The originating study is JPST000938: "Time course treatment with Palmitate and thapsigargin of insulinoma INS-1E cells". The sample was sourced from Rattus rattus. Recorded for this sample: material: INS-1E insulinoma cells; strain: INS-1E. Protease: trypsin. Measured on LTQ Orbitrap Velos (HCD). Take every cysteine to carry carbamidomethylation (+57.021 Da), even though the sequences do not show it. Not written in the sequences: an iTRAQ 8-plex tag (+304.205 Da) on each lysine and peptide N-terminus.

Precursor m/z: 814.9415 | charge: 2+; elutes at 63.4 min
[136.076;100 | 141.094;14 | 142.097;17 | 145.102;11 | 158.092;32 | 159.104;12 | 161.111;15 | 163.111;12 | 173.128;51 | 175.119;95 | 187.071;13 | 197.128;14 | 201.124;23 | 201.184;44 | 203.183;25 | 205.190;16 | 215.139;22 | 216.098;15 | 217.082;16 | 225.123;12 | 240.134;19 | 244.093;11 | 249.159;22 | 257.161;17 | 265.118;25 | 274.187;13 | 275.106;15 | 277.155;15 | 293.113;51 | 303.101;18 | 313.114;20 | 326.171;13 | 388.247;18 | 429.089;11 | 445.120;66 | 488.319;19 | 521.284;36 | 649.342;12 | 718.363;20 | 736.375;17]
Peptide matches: {"TDAGSLYELTVR": "confident"}
Modified residues: only the fixed ones
Elemental formula: C64[13C]7H117N18[15N]O24
Precursor error: -2.4 ppm
Explained intensity: 39%
Backbone bonds with an ion: 6 of 11
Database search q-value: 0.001
Source protein: F-box protein 2 (Fbxo2, A0A8I6A9Y7)
Neutral mass: 1627.868 Da
Order taken from the database: T1-D2, A3-G4, L6-E8, L9-T10
Annotation:
* 175.12 = y1
* 274.19 = y2
* 488.32 = y4
* 521.28 = b2
* 649.34 = b4
* 736.38 = b5
* 158.09 = y1-17
* 257.16 = y2-17
* 718.36 = b5-18
* 216.10 = internal AGS
* 244.09 = internal DAG
* 136.08 = immonium Y